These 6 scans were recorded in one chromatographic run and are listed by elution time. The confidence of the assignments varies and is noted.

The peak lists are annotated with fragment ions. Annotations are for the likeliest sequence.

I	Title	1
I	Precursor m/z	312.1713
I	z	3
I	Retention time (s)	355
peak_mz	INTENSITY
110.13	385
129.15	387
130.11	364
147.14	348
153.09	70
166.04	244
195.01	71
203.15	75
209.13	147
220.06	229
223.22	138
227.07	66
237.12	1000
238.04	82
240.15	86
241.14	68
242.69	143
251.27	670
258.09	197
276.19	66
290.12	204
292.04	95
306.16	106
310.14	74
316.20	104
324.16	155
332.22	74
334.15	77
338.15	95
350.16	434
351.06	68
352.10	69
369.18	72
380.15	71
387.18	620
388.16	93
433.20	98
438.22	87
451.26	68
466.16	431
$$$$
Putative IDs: no reliable match

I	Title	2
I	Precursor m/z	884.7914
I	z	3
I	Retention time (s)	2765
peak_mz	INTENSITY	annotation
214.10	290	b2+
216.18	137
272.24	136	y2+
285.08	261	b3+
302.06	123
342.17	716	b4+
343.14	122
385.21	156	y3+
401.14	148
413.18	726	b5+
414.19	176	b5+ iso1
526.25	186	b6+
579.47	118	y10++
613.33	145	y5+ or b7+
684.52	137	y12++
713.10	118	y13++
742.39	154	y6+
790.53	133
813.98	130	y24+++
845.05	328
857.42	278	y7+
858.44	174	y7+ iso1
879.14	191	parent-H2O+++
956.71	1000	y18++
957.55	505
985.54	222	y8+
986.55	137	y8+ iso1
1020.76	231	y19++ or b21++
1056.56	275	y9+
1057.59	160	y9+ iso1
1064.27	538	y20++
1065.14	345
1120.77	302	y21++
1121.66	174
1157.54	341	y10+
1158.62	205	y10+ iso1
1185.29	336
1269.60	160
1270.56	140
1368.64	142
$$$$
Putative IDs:
1) (fo)-NAAGAISKPSDSTGPITAKDEVELPR (90%)
Precursor error: +4.6 ppm | Bonds covered: 15 of 25 | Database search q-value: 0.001

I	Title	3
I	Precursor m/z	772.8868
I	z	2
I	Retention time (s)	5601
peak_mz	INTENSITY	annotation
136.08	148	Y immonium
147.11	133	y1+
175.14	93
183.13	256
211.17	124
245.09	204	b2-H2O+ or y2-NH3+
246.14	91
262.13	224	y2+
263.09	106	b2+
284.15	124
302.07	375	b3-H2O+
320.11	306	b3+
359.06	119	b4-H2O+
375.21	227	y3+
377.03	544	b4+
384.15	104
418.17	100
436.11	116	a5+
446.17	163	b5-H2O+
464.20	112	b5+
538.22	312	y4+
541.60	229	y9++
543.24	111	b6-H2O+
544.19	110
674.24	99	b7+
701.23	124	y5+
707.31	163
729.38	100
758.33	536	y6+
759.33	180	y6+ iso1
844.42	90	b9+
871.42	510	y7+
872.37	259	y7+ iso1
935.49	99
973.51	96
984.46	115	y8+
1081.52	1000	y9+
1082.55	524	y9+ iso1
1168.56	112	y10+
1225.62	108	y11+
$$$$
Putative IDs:
1) (fo)-FSGGSPILGYYLDK (85%)
Precursor error: +2.1 ppm | Bonds covered: 12 of 13 | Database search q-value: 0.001

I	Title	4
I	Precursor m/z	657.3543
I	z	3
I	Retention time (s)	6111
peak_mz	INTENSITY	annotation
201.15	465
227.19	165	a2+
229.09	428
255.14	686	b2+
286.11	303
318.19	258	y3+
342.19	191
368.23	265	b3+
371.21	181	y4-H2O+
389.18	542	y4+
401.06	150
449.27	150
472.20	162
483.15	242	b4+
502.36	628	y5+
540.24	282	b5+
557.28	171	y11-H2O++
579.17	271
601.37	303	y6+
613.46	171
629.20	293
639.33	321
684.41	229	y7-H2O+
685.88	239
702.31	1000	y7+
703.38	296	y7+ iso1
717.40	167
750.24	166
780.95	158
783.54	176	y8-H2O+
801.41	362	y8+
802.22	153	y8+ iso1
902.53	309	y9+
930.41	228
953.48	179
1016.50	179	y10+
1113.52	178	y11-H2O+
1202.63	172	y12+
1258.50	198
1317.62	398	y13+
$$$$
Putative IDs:
1) (fo)-IILDGLDADNTVTVIAGNK (85%)
Precursor error: +2.2 ppm | Bonds covered: 14 of 18 | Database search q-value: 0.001

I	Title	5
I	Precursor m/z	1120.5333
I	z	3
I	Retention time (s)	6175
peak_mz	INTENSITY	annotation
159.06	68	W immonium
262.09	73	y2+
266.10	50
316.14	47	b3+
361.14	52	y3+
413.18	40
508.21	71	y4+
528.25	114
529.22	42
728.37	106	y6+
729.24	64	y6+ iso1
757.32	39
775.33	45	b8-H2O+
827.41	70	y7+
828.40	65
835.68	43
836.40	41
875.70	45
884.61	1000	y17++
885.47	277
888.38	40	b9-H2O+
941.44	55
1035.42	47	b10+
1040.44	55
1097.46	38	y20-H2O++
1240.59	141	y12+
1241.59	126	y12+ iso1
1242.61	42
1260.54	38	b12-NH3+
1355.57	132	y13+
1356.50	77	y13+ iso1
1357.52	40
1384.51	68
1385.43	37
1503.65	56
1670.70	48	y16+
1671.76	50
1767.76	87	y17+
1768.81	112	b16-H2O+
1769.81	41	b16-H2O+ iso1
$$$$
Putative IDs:
1) VTDTSSTTIELEWEPPAFN(deam)GGGEIVGYFVDK (55%)

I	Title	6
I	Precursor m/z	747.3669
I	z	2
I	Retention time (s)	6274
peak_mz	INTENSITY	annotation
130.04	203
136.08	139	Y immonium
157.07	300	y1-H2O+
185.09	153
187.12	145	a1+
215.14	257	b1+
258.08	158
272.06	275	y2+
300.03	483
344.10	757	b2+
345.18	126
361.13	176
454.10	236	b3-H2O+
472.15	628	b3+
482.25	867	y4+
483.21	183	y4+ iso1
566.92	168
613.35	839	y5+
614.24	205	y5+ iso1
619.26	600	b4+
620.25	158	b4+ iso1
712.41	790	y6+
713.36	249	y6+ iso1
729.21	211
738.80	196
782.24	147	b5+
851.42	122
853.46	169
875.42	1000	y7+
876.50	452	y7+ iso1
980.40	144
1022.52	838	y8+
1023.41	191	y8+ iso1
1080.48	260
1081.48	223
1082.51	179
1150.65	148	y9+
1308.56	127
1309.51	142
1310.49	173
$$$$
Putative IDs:
1) (fo)-WEQFYVMPLPR (90%)
Precursor error: +1.3 ppm | Bonds covered: 8 of 10 | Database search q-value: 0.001

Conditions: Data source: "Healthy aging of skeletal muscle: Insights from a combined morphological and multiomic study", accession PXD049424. Species of origin: Homo sapiens. Cryosections lysed in SDS buffer with sonication, reduced (TCEP), alkylated (IAA), S-Trap trypsin digestion; nano-LC C18 120 min gradient, DIA acquisition on Orbitrap with iRT standards; MaxQuant library-based LFQ. Sample conditions: material: skeletal muscle biopsy; clinical group: healthy (no neuromuscular disorder); extract: whole tissue protein lysate, tryptic digest. Enzyme: trypsin. Mass spectrometer: Orbitrap Fusion Lumos. Fragmentation method: HCD. The fragment scans are low resolution (about ±0.5 m/z).